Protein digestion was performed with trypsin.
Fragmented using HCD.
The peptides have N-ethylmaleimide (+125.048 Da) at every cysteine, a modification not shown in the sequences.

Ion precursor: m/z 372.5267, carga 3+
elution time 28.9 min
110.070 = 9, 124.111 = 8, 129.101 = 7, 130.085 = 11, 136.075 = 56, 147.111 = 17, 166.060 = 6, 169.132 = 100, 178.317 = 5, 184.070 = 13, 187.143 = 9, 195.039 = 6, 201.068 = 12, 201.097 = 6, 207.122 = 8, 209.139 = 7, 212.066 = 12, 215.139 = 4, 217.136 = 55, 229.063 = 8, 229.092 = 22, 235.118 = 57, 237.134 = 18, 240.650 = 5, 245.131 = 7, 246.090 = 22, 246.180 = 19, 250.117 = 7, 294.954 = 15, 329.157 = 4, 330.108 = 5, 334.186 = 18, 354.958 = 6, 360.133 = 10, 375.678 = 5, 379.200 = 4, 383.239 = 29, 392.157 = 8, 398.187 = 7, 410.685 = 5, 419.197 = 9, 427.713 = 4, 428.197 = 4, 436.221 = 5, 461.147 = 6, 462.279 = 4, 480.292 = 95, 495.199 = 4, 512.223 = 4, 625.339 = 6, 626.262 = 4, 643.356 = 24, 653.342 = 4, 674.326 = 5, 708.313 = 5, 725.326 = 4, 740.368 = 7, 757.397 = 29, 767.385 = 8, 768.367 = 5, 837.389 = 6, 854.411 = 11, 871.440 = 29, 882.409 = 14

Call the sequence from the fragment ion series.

Precursor record: m/z 372.5267 | charge 3+ | neutral mass 1114.558 Da.

The y-ion series, read from the C-terminus, with a start of 19.018 (water plus a proton):
y1 147.111: +128.093 = K
y2 246.180: +99.069 = V
y3 383.239: +137.059 = H
y4 480.292: +97.053 = P
y5 643.356: +163.064 = Y
y6 757.397: +114.041 = N
y7 871.440: +114.043 = N
Gap between the last y ion and the whole peptide (MH+): 244.13 = a gap that could be F + P, or L/I + M

Together the steps give (244.13 Da)NNYPHVK, with each open stretch written as its mass.

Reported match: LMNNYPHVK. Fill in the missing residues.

- LM: calculated 244.125, observed 244.13
Peptide mass: 1114.559 Da (calculated).

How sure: 99%
Matched peaks:
ion	m/z
imm. H	110.070
y1-H2O	129.101
y1-NH3	130.085
imm. Y	136.075
y1	147.111
NN-CO internal	201.097
PH-CO internal	207.122
HV-CO internal	209.139
a2	217.136
NN internal	229.092
PH internal	235.118
HV internal	237.134
y4 2+	240.650
b2	245.131
MN internal	246.090
y2	246.180
PHV internal	334.186
MNN internal	360.133
y6 2+	379.200
y3	383.239
NNY internal	392.157
y7-NH3 2+	427.713
y7 2+	436.221
y4-H2O	462.279
y4	480.292
NYPH internal	512.223
y5	643.356
y6-NH3	740.368
y6	757.397
y7-NH3	854.411
y7	871.440